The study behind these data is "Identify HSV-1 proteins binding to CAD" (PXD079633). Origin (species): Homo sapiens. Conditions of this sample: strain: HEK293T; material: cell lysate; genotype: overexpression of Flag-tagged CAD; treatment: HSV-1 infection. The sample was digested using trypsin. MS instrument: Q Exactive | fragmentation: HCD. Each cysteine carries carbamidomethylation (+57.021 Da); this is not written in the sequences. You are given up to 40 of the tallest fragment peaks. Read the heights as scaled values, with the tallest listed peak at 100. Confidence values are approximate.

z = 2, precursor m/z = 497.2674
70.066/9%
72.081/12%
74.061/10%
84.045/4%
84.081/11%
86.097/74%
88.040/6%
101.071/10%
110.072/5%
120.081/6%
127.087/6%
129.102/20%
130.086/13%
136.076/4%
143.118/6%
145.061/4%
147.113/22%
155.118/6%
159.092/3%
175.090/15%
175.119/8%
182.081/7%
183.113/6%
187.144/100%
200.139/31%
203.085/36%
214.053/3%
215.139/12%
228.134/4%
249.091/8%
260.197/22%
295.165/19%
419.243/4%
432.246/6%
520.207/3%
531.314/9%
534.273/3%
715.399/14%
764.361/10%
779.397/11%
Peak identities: [(72.081, "immonium V"), (74.061, "a1"), (84.081, "immonium K-NH3"), (86.097, "immonium L/I"), (88.040, "immonium D"), (129.102, "y1-H2O"), (130.086, "y1-NH3"), (147.113, "y1"), (187.144, "a2"), (215.139, "b2"), (249.091, "TM(ox) internal"), (260.197, "y2"), (432.246, "y4"), (531.314, "y5"), (715.399, "y7-CH4SO"), (779.397, "y7")]
Candidate: TITM(ox)VGDLK
ID confidence: 99%
Calculated mass: 992.5212 Da
Mass error: -1.0 ppm
Intensity explained: 62%
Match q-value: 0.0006
Observed mass: 992.520 Da
Cleavage: one end was not made by the enzyme